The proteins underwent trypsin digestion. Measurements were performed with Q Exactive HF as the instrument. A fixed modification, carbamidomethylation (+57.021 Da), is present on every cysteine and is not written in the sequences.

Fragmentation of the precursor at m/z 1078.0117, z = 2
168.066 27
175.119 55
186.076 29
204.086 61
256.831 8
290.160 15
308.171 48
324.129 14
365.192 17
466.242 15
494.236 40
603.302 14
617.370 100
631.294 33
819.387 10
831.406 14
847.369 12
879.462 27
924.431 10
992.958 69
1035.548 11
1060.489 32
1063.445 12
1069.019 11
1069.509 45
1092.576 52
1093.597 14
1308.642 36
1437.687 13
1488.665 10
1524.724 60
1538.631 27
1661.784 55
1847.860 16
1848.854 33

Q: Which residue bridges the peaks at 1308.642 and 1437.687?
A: The interval measures 129.045 and matches glutamate (E), residue mass 129.043.

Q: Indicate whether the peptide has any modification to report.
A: No, none to report.

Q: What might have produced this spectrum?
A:
  GIHGEHSESEGGVFDLSNKR (almost certain, 99%)

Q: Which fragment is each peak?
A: 175.119: y1; 290.160: b3-H2O; 308.171: b3; 324.129: int(HGE); 365.192: b4; 466.242: a5; 494.236: b5; 603.302: a6; 617.370: y5; 631.294: b6; 831.406: y15^2; 847.369: b8; 879.462: y7; 924.431: y17^2; 992.958: y18^2; 1035.548: y9; 1063.445: b10; 1069.509: parent-NH3^2; 1092.576: y10; 1308.642: y12; 1437.687: y13; 1524.724: y14; 1538.631: b15; 1661.784: y15; 1847.860: y17; 1848.854: y17 isotope

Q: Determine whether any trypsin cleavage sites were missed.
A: The number of missed sites is 1: after K19.

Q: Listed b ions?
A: b3, b4, b5, b6, b8, b10 and b15.